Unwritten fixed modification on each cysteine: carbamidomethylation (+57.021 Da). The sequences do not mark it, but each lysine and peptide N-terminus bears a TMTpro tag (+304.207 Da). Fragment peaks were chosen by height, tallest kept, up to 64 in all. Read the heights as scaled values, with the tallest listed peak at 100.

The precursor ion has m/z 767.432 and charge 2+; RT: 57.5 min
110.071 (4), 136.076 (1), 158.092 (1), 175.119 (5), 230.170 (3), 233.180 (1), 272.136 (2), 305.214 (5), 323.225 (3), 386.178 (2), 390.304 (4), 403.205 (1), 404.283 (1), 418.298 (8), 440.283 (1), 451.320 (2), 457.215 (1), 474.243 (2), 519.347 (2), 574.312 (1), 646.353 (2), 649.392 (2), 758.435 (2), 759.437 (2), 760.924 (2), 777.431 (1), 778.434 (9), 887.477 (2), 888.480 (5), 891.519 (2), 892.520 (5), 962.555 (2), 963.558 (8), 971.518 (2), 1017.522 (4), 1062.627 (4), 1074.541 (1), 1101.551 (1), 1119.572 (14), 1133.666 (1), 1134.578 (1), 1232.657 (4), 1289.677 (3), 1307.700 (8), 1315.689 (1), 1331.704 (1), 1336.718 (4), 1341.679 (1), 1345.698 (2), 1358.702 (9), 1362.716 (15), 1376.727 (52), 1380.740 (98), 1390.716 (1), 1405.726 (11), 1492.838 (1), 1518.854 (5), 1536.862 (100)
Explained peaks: 175.119 -> y1; 403.205 -> y3; 474.243 -> y4; 418.298 -> b1; 519.347 -> b2; 777.431 -> b4; 158.092 -> y1-NH3; 272.136 -> y2-NH3; 386.178 -> y3-NH3; 457.215 -> y4-NH3; 390.304 -> a1; 305.214 -> intact tag
Sequence: LTEELAVANNR (0.90)
Modifications: only the fixed ones; Chemical formula: C59[13C]7H113N17[15N]2O22; Theoretical neutral mass: 1532.8483 Da; Backbone bonds with an ion: 6 of 10; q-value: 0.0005; Organism: Rattus norvegicus

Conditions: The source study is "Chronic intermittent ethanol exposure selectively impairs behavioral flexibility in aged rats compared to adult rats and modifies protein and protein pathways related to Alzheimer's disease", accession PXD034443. The sample analysed here came from Rattus norvegicus. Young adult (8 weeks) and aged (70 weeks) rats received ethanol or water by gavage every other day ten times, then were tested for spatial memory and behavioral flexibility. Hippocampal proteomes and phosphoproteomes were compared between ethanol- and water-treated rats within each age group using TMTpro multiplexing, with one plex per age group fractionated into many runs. Protease for the digest: trypsin. The mass spectrometer used for acquisition was Q Exactive HF.